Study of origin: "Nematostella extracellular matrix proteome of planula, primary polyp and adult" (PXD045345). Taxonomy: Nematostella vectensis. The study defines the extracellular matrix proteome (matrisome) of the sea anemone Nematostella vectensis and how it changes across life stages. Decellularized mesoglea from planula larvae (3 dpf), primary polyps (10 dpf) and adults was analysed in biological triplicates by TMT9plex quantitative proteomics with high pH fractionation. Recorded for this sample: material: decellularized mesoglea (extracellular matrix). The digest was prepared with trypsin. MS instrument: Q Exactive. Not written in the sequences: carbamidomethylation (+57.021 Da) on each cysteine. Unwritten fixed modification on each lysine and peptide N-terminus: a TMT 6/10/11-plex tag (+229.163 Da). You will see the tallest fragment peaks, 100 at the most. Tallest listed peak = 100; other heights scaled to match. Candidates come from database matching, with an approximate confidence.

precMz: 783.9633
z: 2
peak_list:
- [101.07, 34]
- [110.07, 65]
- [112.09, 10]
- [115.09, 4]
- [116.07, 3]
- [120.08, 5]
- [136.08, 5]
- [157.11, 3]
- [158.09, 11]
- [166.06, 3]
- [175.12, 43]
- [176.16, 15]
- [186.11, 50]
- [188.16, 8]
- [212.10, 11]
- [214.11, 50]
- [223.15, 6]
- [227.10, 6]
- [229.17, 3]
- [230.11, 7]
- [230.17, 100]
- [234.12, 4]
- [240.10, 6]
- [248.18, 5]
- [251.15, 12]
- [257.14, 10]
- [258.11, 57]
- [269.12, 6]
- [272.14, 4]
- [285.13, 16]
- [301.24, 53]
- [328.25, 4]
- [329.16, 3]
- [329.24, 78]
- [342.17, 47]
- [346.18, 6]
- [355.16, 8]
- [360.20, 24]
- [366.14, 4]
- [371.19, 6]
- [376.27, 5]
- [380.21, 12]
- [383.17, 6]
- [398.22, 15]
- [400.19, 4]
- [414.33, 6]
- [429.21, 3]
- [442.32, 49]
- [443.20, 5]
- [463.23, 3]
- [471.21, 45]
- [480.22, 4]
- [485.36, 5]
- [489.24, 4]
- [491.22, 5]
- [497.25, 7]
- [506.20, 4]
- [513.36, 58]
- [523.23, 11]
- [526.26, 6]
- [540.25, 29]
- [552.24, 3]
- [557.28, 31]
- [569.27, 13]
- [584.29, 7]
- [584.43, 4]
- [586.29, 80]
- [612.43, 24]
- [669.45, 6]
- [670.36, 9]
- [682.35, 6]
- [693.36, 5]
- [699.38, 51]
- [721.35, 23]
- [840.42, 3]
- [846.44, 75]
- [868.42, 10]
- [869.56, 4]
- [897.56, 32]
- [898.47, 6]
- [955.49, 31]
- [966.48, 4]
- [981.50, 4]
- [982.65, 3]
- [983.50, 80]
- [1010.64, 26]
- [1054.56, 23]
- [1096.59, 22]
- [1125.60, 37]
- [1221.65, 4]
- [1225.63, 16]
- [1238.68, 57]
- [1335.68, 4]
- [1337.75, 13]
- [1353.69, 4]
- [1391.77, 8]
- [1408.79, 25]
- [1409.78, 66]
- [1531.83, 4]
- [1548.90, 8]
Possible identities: {"VLAVGDLLPNGNR": 0.99}
Formula: C66[13C]4H120N19[15N]O20 | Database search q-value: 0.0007 | Measured neutral mass: 1565.912 Da | Residues whose order the peaks leave open: D6-L7, P9-N10, G11-N12
Interpreted peaks: imm R-NH3 at 112.09, y1-H2O at 157.11, y1-NH3 at 158.09, y1 at 175.12, tag ion at 230.17, internal-PNG at 269.12, y2-NH3 at 272.14, a1 at 301.24, y3-NH3 at 329.16, b1 at 329.24, y3 at 346.18, internal-PNGN at 383.17, a2 at 414.33, b2 at 442.32, y4-NH3 at 443.20, a3 at 485.36, b3 at 513.36, y5-NH3 at 540.25, y5 at 557.28, a4 at 584.43, b4 at 612.43, b5 at 669.45, y6 at 670.36, a7 at 869.56, b7 at 897.56, y8 at 898.47, y9 at 955.49, a8 at 982.65, b8 at 1010.64, y10 at 1054.56, y11 at 1125.60, y12-NH3 at 1221.65, y12 at 1238.68